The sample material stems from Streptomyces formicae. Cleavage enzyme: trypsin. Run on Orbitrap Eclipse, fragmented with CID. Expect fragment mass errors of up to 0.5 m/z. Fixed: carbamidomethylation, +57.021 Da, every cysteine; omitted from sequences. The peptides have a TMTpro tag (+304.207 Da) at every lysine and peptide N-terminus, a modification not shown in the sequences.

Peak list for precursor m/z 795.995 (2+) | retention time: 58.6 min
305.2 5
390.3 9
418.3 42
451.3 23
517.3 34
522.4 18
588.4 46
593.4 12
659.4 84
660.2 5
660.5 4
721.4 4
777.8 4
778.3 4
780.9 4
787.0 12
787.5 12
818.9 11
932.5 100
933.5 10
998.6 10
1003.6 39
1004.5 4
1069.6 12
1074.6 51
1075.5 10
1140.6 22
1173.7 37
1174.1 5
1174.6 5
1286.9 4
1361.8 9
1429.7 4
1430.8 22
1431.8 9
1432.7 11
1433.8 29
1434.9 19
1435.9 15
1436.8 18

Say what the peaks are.
390.3 a1; 418.3 b1; 451.3 y1; 517.3 b2; 522.4 y2; 588.4 b3; 593.4 y3; 659.4 b4; 721.4 y4; 787.0 precursor-H2O(2+); 932.5 y6; 933.5 y6 M+1; 998.6 b7; 1003.6 y7; 1004.5 y7 M+1; 1069.6 b8; 1074.6 y8; 1075.5 y8 M+1; 1140.6 b9; 1173.7 y9

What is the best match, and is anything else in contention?
LVAAPNQAAK (prob. 99%)